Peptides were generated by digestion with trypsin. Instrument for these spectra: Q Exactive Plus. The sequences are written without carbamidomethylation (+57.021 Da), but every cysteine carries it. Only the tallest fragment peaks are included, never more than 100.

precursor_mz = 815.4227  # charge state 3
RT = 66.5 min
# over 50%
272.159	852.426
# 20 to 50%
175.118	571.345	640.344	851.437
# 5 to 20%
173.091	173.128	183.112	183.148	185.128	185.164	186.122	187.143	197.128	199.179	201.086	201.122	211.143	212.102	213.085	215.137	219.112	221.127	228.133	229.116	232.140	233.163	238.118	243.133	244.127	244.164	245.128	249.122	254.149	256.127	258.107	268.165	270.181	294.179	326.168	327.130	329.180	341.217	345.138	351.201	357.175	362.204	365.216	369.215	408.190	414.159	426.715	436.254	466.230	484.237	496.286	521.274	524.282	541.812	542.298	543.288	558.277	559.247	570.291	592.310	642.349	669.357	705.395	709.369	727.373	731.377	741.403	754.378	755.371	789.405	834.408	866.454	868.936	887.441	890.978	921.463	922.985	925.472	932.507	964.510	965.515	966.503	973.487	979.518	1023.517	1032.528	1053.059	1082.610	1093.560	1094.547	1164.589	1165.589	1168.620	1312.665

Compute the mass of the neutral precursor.
The m/z less the proton mass (1.00728), all multiplied by 3, is 2443.246 Da.

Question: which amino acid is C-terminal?
The residue is lysine (K).

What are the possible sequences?
LPGTIDYSGKTFAEIPNGFAAFK
Estimated probability: 99%
Other contenders: none

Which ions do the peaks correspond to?
- y3++, 183.112
- a2+, 183.148
- b2+, 211.143
- b3+, 268.165
- y2+, 294.179
- a4+, 341.217
- b4-H2O+, 351.201
- y3+, 365.216
- b4+, 369.215
- y4+, 436.254
- y6+, 640.344
- y7+, 754.378
- y8-NH3+, 834.408
- y8+, 851.437
- y9+, 964.510
- b10+, 1032.528
- y10+, 1093.560
- y11+, 1164.589
- y11+ M+1, 1165.589

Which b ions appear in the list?
b2, b3, b4 and b10.

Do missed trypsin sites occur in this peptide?
1, namely after K10.